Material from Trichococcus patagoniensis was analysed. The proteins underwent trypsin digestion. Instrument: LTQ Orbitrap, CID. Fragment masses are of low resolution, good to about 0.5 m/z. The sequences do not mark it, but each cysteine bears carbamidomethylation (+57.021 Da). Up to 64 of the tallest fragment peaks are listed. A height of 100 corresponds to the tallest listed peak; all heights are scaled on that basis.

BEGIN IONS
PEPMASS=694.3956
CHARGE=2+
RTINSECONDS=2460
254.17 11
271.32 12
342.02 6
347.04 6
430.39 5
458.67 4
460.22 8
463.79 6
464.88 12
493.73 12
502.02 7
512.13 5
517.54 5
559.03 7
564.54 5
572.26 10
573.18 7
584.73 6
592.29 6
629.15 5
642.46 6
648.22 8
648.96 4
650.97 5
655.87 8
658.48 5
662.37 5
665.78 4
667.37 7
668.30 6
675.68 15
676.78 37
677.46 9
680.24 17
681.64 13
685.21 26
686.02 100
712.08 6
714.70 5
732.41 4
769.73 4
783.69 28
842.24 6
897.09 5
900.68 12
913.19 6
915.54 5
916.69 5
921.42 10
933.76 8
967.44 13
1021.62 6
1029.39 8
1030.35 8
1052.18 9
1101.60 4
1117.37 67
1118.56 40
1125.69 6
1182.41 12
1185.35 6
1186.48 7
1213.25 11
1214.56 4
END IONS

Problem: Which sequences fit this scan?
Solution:
1. NRPSSGLFGLLAR (high, 99%)

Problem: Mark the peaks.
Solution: 254.17 -> b2-NH3; 271.32 -> b2; 572.26 -> b11^2; 676.78 -> y6; 915.54 -> y9-H2O; 933.76 -> y9; 1125.69 -> b11-NH3

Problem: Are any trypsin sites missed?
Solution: It has none.

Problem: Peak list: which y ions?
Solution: y6 and y9.

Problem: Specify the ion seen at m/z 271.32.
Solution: The annotation at m/z 271.32 is b2, which stands for the first 2 residues (NR), charge 1+.

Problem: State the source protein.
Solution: Cell shape-determining protein MreB (mreB, A0A2T5IN65), residues 327 to 339.